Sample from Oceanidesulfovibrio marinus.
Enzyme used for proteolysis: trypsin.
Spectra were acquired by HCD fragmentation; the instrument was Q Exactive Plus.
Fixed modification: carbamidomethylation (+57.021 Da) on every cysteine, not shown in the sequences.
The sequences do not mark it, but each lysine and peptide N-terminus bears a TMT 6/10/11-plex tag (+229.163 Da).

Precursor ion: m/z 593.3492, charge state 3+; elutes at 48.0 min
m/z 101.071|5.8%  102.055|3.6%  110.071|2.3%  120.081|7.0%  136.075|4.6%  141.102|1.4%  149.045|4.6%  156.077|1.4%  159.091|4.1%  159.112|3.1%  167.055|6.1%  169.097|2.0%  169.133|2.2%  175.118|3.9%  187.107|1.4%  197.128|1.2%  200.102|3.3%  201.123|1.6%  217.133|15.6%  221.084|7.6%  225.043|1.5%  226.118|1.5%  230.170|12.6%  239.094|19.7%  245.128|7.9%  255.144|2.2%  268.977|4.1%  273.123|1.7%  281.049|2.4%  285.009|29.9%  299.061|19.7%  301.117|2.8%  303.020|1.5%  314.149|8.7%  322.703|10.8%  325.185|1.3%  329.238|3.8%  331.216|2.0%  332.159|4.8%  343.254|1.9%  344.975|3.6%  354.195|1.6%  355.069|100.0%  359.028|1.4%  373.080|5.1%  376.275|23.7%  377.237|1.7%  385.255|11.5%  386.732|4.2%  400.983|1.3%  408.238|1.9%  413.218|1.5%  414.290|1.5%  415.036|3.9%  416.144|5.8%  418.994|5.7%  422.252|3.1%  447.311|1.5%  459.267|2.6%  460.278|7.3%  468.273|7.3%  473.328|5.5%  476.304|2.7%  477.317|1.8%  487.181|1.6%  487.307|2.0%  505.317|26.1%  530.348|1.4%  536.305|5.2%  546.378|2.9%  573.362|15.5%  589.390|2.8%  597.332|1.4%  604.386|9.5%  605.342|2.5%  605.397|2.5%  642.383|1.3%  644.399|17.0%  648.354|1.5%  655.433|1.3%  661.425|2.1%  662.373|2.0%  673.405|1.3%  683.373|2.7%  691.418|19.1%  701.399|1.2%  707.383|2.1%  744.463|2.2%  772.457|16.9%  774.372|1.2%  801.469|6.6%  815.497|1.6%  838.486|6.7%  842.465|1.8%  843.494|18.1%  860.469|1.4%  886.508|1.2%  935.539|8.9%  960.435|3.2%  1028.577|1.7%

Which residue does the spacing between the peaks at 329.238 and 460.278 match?
gap=131.040; residue=methionine (M); residue mass=131.040

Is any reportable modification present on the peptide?
None to report.

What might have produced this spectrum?
- VMLAQAPFSVEK (99%)

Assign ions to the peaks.
imm(Q) (101.07), imm(E) (102.06), imm(F) (120.08), tag ion (230.17), int(PFS-H2O) (314.15), b1 (329.24), int(PFS) (332.16), y1 (376.28), y6-H2O²⁺ (459.27), b2 (460.28), y6²⁺ (468.27), y2-H2O (487.31), y2 (505.32), b3 (573.36), y3 (604.39), b4 (644.40), y4-H2O (673.41), y4 (691.42), a5 (744.46), b5 (772.46), a6 (815.50), y5 (838.49), b6 (843.49), y6 (935.54)
Further peaks fit a co-eluting peptide: FVIPDIPR/2 at m/z 593.36, with y1 (175.12), y3 (385.26), b2 (476.30), b3 (589.39), y5 (597.33), b5 (801.47)